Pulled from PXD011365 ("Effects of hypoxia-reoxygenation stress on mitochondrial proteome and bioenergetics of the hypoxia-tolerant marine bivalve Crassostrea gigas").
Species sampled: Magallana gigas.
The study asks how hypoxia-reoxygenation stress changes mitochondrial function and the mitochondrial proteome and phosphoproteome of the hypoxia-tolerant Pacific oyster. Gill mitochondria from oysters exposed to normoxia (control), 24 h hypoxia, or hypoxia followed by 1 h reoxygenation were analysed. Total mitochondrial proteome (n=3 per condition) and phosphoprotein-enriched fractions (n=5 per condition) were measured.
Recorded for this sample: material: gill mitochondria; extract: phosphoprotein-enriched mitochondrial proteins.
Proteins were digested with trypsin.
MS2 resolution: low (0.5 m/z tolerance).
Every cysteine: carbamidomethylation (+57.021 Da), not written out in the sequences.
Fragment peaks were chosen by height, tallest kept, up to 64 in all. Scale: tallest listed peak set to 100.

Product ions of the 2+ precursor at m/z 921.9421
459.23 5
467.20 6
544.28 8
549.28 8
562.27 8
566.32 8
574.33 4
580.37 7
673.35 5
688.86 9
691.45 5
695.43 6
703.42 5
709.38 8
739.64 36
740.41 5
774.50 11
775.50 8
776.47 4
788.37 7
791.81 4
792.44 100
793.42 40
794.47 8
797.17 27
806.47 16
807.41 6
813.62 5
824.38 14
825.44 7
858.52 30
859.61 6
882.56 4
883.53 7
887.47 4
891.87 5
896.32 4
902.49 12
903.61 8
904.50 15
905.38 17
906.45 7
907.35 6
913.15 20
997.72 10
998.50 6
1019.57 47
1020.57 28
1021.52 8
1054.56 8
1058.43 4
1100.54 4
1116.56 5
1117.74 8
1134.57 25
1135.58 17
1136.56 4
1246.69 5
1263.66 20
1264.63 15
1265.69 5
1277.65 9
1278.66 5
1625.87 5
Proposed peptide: SYDTLEDVKPEQGYAK
Estimated confidence: very strong, 99%
PTMs: none
Elemental formula: C81H123N19O30
Cleavages seen: 10 of 15
Marked peaks: b4 = 467.20; y5-NH3 = 549.28; b5-H2O = 562.27; y5 = 566.32; b5 = 580.37; y12^2 = 688.86; b6-H2O = 691.45; y6 = 695.43; b6 = 709.38; y13^2 = 739.64; y7-H2O = 774.50; y7 = 792.44; y7 M+1 = 793.42; y14^2 = 797.17; b7-H2O = 806.47; b7-H2O M+1 = 807.41; b7 = 824.38; b7 M+1 = 825.44; y8-H2O = 902.49; y8-H2O M+1 = 903.61; b8-H2O = 905.38; parent-H2O^2 = 913.15; y9 = 1019.57; y9 M+1 = 1020.57; y10-H2O = 1116.56; y10 = 1134.57; y10 M+1 = 1135.58; y11-NH3 = 1246.69; y11 = 1263.66; y11 M+1 = 1264.63; b11 = 1277.65; b11 M+1 = 1278.66; b14 = 1625.87